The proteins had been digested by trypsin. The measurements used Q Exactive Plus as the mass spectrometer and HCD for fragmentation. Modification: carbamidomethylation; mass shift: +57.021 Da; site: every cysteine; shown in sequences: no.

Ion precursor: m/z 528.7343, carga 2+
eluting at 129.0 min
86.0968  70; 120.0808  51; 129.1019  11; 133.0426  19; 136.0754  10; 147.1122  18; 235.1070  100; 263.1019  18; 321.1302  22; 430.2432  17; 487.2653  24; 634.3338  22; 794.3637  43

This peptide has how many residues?
Number of residues: 8.

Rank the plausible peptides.
- DFCFGPWK - 99%

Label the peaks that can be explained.
120.0808 F immonium
129.1019 y1-H2O
133.0426 C(cam) immonium
147.1122 y1
235.1070 a2
263.1019 b2
430.2432 y3
487.2653 y4
634.3338 y5
794.3637 y6

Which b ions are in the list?
b2.

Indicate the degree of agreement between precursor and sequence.
The calculated value is m/z 528.7340, and the resulting error is +0.5 ppm.